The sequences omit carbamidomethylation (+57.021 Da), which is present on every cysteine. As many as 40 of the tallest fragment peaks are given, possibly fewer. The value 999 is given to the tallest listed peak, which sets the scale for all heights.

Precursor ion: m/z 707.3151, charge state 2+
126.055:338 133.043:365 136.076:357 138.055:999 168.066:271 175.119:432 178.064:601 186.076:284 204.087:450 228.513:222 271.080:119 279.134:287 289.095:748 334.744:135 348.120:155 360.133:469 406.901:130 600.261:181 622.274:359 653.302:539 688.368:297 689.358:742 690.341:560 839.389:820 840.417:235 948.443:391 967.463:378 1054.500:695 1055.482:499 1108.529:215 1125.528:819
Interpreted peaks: [(175.119, "y1"), (653.302, "y5"), (839.389, "y7"), (967.463, "y8"), (1054.500, "y9"), (1125.528, "y10"), (289.095, "b2"), (360.133, "b3"), (133.043, "a1"), (136.076, "immonium Y")]
Putative peptide: CQASQSVYSNNR
Certainty: 99%
Bond coverage: 6 of 11
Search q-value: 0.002
Measured neutral mass: 1412.616 Da

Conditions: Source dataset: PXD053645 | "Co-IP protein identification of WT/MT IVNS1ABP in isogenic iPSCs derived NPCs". Sample species: Homo sapiens. Conditions of this sample: material: iPSC-derived neural progenitor cells; extract: IVNS1ABP antibody co-immunoprecipitation. Proteolysis: trypsin. The fragmentation method was HCD, and the measurements were made on LTQ Orbitrap Elite.